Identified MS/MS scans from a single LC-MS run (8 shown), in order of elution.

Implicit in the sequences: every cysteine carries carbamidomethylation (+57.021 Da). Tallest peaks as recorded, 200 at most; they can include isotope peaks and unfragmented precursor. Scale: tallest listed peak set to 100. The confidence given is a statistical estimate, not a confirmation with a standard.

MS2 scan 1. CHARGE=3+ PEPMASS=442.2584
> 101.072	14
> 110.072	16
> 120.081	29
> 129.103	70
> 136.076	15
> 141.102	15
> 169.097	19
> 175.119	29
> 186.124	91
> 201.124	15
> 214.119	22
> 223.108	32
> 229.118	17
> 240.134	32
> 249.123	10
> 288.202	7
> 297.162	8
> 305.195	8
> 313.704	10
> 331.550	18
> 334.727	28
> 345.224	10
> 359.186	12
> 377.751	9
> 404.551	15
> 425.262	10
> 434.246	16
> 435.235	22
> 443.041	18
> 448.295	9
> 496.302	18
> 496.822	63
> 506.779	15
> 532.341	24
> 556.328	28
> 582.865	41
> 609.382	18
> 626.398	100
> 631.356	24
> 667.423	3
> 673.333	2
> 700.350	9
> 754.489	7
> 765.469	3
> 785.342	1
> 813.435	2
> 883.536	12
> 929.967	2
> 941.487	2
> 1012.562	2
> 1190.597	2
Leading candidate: NVVEEKPALIGR, 0.98
PTMs: none; Mass error: +1.7 ppm; Matched intensity: 32%; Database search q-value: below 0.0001; Protein match: Obg-like ATPase 1 (ola-1, P91917); Observed mass: 1323.753 Da; Residues whose order the peaks leave open: N1-V2, V3-E4, P7-L9, I10-G11
Peaks accounted for: 626.398 y6 | 186.124 a2 | 175.119 y1 | 556.328 y10²⁺ | 214.119 b2 | 883.536 y8 | 345.224 y3 | 313.704 y6²⁺ | 377.751 y7²⁺ | 754.489 y7

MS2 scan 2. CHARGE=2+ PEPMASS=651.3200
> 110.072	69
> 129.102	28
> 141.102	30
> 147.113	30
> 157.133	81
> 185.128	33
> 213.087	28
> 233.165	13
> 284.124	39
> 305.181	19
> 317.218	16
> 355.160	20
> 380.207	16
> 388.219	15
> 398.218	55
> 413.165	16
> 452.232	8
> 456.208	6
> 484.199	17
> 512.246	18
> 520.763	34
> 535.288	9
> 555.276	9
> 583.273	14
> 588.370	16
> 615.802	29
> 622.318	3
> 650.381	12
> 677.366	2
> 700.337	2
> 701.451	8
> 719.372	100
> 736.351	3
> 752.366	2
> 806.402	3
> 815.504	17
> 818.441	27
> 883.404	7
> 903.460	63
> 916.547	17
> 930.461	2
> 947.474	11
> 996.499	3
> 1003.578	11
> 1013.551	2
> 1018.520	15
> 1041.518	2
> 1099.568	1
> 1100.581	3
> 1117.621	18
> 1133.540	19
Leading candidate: APDAEVPSFGPSK, 0.99
PTMs: none; Mass error: -3.4 ppm; Matched intensity: 43%; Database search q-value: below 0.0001; Protein match: Fumarylacetoacetase (fah-1, Q94272); Observed mass: 1300.625 Da; Residues whose order the peaks leave open: G10-S12
Peaks accounted for: 719.372 y7 | 284.124 b3 | 147.113 y1 | 141.102 a2 | 615.802 y12²⁺ | 129.102 y1-H2O | 818.441 y8 | 355.160 b4 | 1133.540 y11 | 484.199 b5 | 413.165 PDAE internal | 388.219 y4 | 1018.520 y10 | 583.273 b6 | 947.474 y9 | 535.288 y5 | 555.276 a6 | 456.208 a5 | 622.318 y6 | 930.461 y9-NH3

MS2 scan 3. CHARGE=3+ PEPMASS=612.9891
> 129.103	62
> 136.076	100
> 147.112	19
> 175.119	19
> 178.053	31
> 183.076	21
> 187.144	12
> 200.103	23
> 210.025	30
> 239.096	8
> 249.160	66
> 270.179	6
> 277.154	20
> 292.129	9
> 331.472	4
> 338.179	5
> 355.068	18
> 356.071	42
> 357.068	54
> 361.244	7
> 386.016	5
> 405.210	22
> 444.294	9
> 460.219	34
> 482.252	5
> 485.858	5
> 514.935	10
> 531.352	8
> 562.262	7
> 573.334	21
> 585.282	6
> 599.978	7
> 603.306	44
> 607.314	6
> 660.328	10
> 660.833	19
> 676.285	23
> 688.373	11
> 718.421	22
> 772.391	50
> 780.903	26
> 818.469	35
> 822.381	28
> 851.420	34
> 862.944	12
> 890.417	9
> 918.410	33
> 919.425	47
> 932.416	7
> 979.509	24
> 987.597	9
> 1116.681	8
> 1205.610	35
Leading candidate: LYQLNPEKYDEAVVR, 0.99
PTMs: none; Mass error: +2.0 ppm; Matched intensity: 43%; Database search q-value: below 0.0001; Protein match: Eukaryotic translation initiation factor 3 subunit K (eif-3.K, Q9XUP3); Observed mass: 1835.945 Da; Residues whose order the peaks leave open: L1-Y2, P6-E7, A12-V14
Peaks accounted for: 136.076 imm(Y) | 249.160 a2 | 772.391 y13-NH3²⁺ | 603.306 y10²⁺ | 1205.610 y10 | 851.420 y7 | 780.903 y13²⁺ | 979.509 y8 | 405.210 b3 | 573.334 y5 | 277.154 b2 | 175.119 y1 | 688.373 y6 | 660.328 y11²⁺ | 444.294 y4 | 292.129 YQ internal | 270.179 AVV internal | 607.314 precursor-NH3³⁺

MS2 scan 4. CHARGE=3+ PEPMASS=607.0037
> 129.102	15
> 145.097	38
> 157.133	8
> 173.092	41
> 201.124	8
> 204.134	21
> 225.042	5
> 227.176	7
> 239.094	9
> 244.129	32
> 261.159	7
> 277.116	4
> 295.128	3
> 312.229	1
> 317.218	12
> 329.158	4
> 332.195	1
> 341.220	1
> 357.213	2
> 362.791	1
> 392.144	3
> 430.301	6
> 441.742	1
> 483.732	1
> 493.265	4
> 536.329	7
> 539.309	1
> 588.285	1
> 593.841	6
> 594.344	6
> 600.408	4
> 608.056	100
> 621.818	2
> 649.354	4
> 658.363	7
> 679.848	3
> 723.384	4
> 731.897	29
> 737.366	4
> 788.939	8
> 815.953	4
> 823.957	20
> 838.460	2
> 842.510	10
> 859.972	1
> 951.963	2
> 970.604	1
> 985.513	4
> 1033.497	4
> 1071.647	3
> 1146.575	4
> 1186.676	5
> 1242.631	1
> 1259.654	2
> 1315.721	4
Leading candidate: TAAIFEDTKNQGLLIGK, 0.99
PTMs: none; Mass error: +0.3 ppm; Matched intensity: 61%; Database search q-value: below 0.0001; Protein match: Alanine--glyoxylate aminotransferase 2, mitochondrial (CELE_T09B4.8, O02158); Observed mass: 1817.989 Da; Residues whose order the peaks leave open: T1-A2, N10-Q11, G12-L13, G16-K17
Peaks accounted for: 173.092 b2 | 145.097 a2 | 244.129 b3 | 731.897 y13²⁺ | 204.134 y2 | 823.957 y15²⁺ | 129.102 y1-H2O | 317.218 y3 | 842.510 y8 | 227.176 LL internal | 658.363 y12²⁺ | 261.159 IF internal | 536.329 y10²⁺ | 594.344 y11²⁺ M+1 | 430.301 y4 | 593.841 y11²⁺ | 1186.676 y11 | 723.384 y13-NH3²⁺ | 1315.721 y12 | 600.408 y6 | 277.116 FE internal | 649.354 y12-H2O²⁺ | 392.144 FED internal | 1071.647 y10 | 357.213 b4 | 970.604 y9 | 332.195 AIF internal

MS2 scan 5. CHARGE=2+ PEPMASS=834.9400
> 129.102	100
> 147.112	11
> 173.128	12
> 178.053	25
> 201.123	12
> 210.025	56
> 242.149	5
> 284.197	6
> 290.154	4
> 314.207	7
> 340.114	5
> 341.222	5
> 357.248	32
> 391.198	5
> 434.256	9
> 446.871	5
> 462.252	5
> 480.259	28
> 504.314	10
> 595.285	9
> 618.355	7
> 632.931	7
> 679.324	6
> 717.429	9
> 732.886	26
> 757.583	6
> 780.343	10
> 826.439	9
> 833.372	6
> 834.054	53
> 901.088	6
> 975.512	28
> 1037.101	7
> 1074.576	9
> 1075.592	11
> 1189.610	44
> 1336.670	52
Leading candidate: GFKFDVEEVNFPLK, 0.99
PTMs: none; Mass error: +5.7 ppm; Matched intensity: 58%; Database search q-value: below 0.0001; Protein match: Sodium/potassium-transporting ATPase subunit alpha (eat-6, Q27461); Observed mass: 1667.865 Da; Residues whose order the peaks leave open: G1-F2, P12-L13
Peaks accounted for: 129.102 y1-H2O | 1336.670 y11 | 1189.610 y10 | 357.248 y3 | 975.512 y8 | 480.259 b4 | 732.886 y12²⁺ | 147.112 y1 | 504.314 y4 | 595.285 b5 | 1074.576 y9 | 717.429 y6 | 618.355 y5 | 391.198 KFD internal | 462.252 b4-H2O

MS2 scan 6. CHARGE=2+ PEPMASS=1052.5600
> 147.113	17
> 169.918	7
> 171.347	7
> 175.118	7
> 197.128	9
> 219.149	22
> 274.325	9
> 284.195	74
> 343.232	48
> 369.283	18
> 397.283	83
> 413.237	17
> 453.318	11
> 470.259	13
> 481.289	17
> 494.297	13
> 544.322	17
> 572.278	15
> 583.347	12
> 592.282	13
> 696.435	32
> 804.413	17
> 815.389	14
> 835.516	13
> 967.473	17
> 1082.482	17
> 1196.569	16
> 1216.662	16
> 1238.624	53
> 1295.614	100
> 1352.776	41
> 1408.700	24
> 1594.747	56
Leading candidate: GIILIGEIGGSAEEEAAAYLK, 0.90
PTMs: none; Mass error: -2.1 ppm; Matched intensity: 51%; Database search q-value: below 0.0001; Protein match: Succinate--CoA ligase [ADP/GDP-forming] subunit alpha, mitochondrial (sucl-1, P53596); Observed mass: 2103.105 Da; Residues whose order the peaks leave open: G1-I3, G6-E7, G9-A17, A18-L20
Peaks accounted for: 1295.614 y13 | 397.283 b4 | 284.195 b3 | 1594.747 y16 | 696.435 b7 | 1408.700 y14 | 369.283 a4 | 413.237 LIGE internal | 147.113 y1 | 494.297 y4

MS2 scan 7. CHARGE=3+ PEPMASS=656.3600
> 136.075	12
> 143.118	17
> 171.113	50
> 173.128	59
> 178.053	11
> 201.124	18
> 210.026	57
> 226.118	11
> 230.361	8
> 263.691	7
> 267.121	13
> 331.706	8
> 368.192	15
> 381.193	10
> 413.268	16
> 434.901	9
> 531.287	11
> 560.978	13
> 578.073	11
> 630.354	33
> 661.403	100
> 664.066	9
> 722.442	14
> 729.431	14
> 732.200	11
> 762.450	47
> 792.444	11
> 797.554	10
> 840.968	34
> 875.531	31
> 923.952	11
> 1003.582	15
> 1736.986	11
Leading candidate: TVMFGVDTLQLTPLLYR, 0.90
PTMs: none; Mass error: -0.8 ppm; Matched intensity: 40%; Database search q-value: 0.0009; Protein match: Uncharacterized helicase C28H8.3 (C28H8.3, Q09475); Observed mass: 1966.058 Da; Residues whose order the peaks leave open: T1-V2, M3-L9, P13-R17
Peaks accounted for: 661.403 y5 | 173.128 a2 | 762.450 y6 | 875.531 y7 | 201.124 b2 | 1003.582 y8 | 136.075 imm(Y)

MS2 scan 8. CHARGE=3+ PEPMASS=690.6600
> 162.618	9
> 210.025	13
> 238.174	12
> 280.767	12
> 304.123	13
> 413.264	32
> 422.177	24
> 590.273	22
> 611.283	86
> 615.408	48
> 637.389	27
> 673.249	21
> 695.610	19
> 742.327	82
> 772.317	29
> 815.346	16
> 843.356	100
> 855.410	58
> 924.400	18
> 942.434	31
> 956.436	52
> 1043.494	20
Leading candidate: VPADEMEALATSLMGMFEK, 0.90
PTMs: none; Mass error: +3.0 ppm; Matched intensity: 65%; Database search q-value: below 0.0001; Protein match: Rab GDP dissociation inhibitor (gdi-1, Q2V4S2); Observed mass: 2068.958 Da; Residues whose order the peaks leave open: V1-E7, G15-K19
Peaks accounted for: 843.356 b8 | 611.283 y5 | 742.327 y6 | 855.410 y7 | 956.436 b9 | 942.434 y8 | 772.317 b7 | 673.249 PADEME internal | 1043.494 y9

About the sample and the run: The sample derives from Caenorhabditis elegans. The study asks whether mild iron depletion, through frataxin silencing or the iron chelator bipyridine, protects C. elegans against hypoxia-, age- and proteotoxicity-induced neuromuscular decline, possibly by counteracting ferroptosis. Proteomics of worm lysates was used to examine the mechanism. The digesting enzyme was trypsin. Mass spectrometer: Q Exactive.